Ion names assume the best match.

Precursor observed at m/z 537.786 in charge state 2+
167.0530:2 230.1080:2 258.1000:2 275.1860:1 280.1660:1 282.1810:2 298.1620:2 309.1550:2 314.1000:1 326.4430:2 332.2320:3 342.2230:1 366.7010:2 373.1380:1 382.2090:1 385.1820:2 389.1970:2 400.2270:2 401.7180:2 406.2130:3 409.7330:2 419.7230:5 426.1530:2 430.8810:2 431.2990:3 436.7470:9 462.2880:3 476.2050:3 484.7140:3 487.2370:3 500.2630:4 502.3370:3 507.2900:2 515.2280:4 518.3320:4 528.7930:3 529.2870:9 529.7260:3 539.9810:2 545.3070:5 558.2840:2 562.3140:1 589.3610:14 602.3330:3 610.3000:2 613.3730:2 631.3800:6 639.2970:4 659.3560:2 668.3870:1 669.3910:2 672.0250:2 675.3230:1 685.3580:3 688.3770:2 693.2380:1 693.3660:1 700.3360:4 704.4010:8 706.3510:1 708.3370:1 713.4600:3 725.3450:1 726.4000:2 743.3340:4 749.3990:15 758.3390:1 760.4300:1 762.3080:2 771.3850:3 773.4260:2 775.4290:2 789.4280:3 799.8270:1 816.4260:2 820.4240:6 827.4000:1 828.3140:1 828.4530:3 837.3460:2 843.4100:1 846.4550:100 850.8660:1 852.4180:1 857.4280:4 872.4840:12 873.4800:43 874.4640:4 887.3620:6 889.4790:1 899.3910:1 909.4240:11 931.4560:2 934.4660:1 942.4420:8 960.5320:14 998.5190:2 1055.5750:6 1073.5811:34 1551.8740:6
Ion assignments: 332.2320: y2 +K(cam)K | 431.2990: y3 +V | 518.3320: y4 +S | 589.3610: y5 +A | 749.3990: y6 +C(cam) | 846.4550: y7 +P | 743.3340: b7 | 828.4530: y7-H2O | 515.2280: int(PC(cam)ASV)
Peptide call: EVPC(cam)ASVK(cam)K
Match confidence: more likely than not
Close rivals: -
Observed mass: 1073.557 Da

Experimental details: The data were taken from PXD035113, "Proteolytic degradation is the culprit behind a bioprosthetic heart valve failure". Organism: Homo sapiens. Digestion of the proteins employed trypsin. Mass spectrometer: maXis.